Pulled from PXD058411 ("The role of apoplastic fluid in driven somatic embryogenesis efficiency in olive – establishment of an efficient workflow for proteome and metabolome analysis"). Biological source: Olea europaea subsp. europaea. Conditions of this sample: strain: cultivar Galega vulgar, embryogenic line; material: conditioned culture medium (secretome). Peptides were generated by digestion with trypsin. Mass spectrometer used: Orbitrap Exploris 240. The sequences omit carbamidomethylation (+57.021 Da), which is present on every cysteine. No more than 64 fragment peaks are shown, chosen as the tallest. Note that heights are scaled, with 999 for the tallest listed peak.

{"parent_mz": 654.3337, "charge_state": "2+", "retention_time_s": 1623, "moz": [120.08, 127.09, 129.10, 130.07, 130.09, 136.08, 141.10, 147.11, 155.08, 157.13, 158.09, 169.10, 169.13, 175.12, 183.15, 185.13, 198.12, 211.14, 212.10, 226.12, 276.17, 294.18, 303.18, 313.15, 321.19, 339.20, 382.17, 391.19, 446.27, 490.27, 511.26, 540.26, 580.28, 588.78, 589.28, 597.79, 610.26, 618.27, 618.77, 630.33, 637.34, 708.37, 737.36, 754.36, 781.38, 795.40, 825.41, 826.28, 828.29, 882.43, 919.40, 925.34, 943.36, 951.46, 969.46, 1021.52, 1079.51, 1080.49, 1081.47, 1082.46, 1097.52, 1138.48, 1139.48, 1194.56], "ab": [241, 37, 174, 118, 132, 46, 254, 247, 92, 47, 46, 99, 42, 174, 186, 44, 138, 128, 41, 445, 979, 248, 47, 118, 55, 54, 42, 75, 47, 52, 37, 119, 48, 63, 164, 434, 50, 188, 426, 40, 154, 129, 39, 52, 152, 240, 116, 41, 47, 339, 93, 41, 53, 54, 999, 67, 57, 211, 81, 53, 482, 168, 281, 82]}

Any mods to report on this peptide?
No modifications to list.

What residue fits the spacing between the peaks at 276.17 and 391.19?
The step is 115.02; aspartate (D) has residue mass 115.03 and matches it.

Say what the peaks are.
[(175.12, "y1 +R"), (276.17, "y2 +T"), (391.19, "y3 +D"), (637.34, "y5 +FV"), (708.37, "y6 +A"), (795.40, "y7 +S"), (882.43, "y8 +S"), (969.46, "y9 +S"), (1097.52, "y10 +Q"), (597.79, "y11^2+ +P"), (211.14, "b2 +LP"), (339.20, "b3 +Q"), (158.09, "y1-NH3"), (951.46, "y9-H2O"), (1079.51, "y10-H2O"), (1080.49, "y10-NH3"), (540.26, "y10-H2O^2+"), (588.78, "y11-H2O^2+"), (589.28, "y11-NH3^2+"), (321.19, "b3-H2O"), (183.15, "a2"), (198.12, "int. PQ-CO"), (226.12, "int. PQ"), (313.15, "int. PQS"), (120.08, "immonium F")]

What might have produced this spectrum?
LPQSSSAFVDTR
ID confidence: 99%

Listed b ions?
b2 and b3.

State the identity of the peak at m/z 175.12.
The m/z 175.12 peak is y1, meaning the last residue (R), charge 1+.

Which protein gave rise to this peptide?
Receptor-like serine/threonine-protein kinase (OLEA9_A044358, A0A8S0SM42), residues 358 to 369; number of other genes with the same peptide: 1.